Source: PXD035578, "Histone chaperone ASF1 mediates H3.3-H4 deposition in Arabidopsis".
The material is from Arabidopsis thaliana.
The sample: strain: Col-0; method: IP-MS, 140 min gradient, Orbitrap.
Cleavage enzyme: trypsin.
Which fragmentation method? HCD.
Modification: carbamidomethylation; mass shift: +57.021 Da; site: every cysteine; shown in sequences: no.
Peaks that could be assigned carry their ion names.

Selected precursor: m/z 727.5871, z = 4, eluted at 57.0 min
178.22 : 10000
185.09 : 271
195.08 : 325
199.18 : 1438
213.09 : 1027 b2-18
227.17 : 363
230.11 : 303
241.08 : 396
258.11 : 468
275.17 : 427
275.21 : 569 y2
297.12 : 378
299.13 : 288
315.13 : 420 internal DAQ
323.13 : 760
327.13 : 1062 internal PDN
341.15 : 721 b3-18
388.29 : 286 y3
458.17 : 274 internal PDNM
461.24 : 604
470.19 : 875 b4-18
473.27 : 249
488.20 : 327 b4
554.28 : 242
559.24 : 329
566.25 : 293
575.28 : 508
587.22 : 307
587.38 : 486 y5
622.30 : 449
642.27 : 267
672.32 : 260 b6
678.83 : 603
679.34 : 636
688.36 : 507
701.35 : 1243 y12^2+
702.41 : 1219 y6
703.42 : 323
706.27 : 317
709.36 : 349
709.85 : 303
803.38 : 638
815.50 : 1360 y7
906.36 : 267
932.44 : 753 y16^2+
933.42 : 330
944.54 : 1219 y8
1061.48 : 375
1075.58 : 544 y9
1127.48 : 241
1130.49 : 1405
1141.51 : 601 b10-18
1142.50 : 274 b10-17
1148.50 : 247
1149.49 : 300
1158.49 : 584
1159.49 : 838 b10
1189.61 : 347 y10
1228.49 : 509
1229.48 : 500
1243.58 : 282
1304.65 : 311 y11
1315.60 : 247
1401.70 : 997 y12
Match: ETQELAKDEDM(+15.99)AEPDNMEIDAQIKK
How sure: 0.99
Modifications: oxidation on M11
Formula: C119H195N31O49S2
Theoretical neutral mass: 2906.3161 Da
Explained intensity: 37%
Precursor neutral mass: 2906.319 Da
Order taken from the database: E1-E4, L5-A6, K7-E9, M11-E13, A21-Q22